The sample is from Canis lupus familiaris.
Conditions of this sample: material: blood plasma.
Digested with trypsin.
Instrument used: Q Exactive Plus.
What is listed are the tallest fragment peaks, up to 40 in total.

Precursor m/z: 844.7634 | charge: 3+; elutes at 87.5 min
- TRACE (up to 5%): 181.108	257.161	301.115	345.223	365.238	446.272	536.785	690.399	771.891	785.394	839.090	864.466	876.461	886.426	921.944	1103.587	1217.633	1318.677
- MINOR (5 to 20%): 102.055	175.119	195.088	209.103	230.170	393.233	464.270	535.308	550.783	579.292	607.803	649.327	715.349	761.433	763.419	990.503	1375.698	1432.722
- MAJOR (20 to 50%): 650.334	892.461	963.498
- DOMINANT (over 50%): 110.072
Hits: {"(tmt)-YAAN(deam)IEAHGGTNINDAMLTAVR": "99%"}
PTMs: a TMT 6/10/11-plex tag on the N-terminus and deamidation on N4; Explained intensity: 99%; Backbone bonds with an ion: 19 of 21; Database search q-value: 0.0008; Protein's organism: Canis lupus; Observed mass: 2531.268 Da; Order taken from the database: M17-L18, A20-V21
Fragment assignments: 175.12 = y1 | 345.22 = y3 | 446.27 = y4 | 690.40 = y6 | 761.43 = y7 | 876.46 = y8 | 990.50 = y9 | 1103.59 = y10 | 1217.63 = y11 | 1318.68 = y12 | 1375.70 = y13 | 1432.72 = y14 | 785.39 = y15^2 | 393.23 = b1 | 464.27 = b2 | 535.31 = b3 | 650.33 = b4 | 763.42 = b5 | 892.46 = b6 | 963.50 = b7 | 550.78 = b8^2 | 579.29 = b9^2 | 607.80 = b10^2 | 715.35 = b12^2 | 771.89 = b13^2 | 886.43 = b15^2 | 921.94 = b16^2 | 257.16 = y2-17 | 649.33 = b11-18^2 | 365.24 = a1 | 864.47 = a6 | 839.09 = prec-17^3 | 181.11 = int AH-28 | 195.09 = int HG | 209.10 = int AH | 301.12 = int NDA | 102.06 = imm. E | 110.07 = imm. H | 230.17 = whole tag